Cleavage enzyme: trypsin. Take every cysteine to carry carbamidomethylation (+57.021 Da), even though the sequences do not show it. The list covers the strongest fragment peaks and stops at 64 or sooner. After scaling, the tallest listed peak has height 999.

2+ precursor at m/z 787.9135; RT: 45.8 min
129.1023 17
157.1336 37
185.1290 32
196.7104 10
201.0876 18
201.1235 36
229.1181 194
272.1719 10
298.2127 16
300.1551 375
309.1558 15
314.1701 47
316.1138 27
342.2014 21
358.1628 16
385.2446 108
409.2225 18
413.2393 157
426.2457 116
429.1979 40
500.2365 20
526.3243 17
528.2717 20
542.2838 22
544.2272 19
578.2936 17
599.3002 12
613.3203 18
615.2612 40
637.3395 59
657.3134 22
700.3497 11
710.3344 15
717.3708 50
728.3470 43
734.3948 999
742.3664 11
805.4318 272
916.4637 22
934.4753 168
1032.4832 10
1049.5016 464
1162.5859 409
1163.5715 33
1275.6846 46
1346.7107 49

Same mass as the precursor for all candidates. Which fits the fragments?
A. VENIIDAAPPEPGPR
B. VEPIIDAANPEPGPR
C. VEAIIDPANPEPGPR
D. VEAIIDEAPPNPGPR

The answer is D. How many b and y ions does each candidate match? 4 for A, 4 for B, 11 for C and 13 for D.

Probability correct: 99%
Identified fragments: 272.1719 y2 +PR; 426.2457 y4 +PG; 637.3395 y6 +PN; 734.3948 y7 +P; 805.4318 y8 +A; 934.4753 y9 +E; 1049.5016 y10 +D; 1162.5859 y11 +I; 1346.7107 y13 +AI; 229.1181 b2 +VE; 300.1551 b3 +A; 413.2393 b4 +I; 526.3243 b5 +I; 409.2225 y4-17; 717.3708 y7-17; 916.4637 y9-18; 1032.4832 y10-17; 201.1235 a2; 385.2446 a4; 157.1336 int. AI-28; 185.1290 int. AI; 201.0876 int. EA; 298.2127 int. AII; 309.1558 int. PPN; 314.1701 int. EAI; 316.1138 int. DEA; 342.2014 int. IID; 358.1628 int. IDE; 429.1979 int. IDEA